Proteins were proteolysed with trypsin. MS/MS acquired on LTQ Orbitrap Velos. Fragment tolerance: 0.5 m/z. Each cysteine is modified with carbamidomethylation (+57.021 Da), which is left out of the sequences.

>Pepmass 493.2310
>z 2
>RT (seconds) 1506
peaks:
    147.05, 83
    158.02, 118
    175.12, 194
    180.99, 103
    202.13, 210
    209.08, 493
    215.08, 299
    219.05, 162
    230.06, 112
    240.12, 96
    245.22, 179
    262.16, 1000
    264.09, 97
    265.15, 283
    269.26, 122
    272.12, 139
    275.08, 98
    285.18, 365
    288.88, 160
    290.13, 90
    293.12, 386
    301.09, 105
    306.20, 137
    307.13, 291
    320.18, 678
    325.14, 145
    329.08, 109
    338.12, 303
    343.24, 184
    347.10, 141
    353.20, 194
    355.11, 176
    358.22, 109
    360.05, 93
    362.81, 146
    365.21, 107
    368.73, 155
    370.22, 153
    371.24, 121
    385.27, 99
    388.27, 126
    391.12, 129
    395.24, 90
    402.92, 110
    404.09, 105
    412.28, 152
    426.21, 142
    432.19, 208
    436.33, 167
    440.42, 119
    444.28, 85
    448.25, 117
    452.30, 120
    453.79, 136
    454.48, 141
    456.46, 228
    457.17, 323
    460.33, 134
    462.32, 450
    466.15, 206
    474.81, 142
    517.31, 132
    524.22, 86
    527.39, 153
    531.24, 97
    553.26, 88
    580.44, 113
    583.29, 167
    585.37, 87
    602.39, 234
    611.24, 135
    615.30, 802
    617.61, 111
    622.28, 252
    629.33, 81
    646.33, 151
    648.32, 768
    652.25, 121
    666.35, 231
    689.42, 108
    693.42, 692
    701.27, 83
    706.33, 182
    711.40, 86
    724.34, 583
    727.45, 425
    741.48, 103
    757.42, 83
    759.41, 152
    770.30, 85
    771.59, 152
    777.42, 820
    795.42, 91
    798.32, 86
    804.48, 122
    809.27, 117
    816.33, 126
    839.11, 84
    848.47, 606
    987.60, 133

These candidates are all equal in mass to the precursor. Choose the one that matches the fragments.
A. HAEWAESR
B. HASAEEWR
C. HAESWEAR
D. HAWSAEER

(A)

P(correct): 99%
Labelled peaks: 175.12 -> y1; 262.16 -> y2; 391.12 -> y3; 462.32 -> y4; 648.32 -> y5; 777.42 -> y6; 848.47 -> y7; 209.08 -> b2; 338.12 -> b3; 524.22 -> b4; 724.34 -> b6; 444.28 -> y4-H2O; 320.18 -> b3-H2O; 706.33 -> b6-H2O